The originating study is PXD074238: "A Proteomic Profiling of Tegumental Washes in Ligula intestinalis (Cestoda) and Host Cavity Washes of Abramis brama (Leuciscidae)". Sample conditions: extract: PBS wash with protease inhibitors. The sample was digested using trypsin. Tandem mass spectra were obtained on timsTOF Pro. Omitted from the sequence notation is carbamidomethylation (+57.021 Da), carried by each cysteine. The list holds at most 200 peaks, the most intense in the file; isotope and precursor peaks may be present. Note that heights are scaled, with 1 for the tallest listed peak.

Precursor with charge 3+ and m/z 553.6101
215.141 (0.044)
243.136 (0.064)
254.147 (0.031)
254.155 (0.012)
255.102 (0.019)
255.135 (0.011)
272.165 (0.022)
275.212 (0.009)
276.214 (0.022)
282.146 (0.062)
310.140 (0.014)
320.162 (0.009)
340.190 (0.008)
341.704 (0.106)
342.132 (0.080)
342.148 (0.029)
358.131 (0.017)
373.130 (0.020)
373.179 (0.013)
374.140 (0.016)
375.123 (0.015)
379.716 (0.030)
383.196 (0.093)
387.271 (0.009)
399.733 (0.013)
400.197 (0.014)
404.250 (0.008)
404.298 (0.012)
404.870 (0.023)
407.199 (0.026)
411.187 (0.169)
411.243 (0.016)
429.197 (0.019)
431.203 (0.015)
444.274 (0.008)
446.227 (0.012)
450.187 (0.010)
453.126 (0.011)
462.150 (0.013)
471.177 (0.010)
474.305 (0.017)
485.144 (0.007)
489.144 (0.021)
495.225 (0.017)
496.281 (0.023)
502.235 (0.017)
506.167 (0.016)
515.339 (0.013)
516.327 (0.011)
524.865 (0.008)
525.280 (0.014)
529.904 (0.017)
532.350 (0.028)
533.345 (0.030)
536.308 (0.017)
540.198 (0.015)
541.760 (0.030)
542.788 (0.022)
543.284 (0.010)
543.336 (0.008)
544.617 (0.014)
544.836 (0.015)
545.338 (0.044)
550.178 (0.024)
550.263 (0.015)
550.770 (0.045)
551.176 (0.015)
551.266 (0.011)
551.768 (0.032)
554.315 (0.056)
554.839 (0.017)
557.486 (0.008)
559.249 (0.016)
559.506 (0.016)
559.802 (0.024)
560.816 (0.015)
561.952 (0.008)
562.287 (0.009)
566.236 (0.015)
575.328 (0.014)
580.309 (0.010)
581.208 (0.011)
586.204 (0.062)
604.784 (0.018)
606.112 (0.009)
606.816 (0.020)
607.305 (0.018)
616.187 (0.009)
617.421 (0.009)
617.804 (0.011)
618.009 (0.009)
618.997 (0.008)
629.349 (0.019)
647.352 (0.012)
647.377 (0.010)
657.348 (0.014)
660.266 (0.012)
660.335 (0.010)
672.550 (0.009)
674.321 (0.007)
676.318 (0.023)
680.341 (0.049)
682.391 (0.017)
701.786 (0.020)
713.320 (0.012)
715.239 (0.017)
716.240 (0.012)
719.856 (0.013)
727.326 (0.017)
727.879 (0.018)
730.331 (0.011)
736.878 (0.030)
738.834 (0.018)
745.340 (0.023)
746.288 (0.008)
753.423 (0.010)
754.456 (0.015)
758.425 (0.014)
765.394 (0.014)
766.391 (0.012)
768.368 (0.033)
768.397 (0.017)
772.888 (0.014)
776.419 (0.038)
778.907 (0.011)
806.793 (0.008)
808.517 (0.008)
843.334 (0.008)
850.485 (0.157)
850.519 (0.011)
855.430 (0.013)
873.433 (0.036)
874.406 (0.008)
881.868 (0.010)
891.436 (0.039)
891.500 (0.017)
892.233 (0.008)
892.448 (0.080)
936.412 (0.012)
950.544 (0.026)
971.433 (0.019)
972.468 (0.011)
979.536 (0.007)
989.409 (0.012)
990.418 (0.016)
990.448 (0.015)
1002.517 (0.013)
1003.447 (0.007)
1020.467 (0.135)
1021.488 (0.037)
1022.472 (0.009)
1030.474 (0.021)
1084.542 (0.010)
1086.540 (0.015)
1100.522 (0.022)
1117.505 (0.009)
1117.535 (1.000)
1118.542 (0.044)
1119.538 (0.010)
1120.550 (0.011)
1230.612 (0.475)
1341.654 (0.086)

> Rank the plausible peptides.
{"EGLELPEDEDEKKK": "very high, 99%"}

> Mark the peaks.
ion	m/z
internal LE-CO	215.141
internal LE	243.136
a3+	272.165
y2+	275.212
b3-H2O+	282.146
internal PED	342.132
b4-H2O+	411.187
b4+	429.197
y7++	446.227
internal EDED	489.144
y8-NH3++	502.235
y4+	532.350
y9-H2O++	550.263
y9-NH3++	550.770
y10-H2O++	606.816
y10-NH3++	607.305
y5-H2O+	629.349
y5+	647.377
y11++	680.341
internal PEDEDE	715.239
internal PEDEDE isotope	716.240
y12-H2O++	727.879
y12++	736.878
y13++	765.394
b7+	768.368
y6+	776.419
y7-H2O+	873.433
y7-NH3+	874.406
y7+	891.436
y8-NH3+	1003.447
y8+	1020.467
y9-NH3+	1100.522
y9+	1117.535
y9+ isotope	1118.542
y9+ 2nd isotope	1119.538
y9+ 3rd isotope	1120.550
y10+	1230.612
y11-H2O+	1341.654

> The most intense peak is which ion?
m/z 1117.535 represents y9+, namely the last 9 residues (PEDEDEKKK), charge 1+.

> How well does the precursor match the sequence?
The theoretical value, m/z 553.6088, yields a relative error of +2.3 ppm.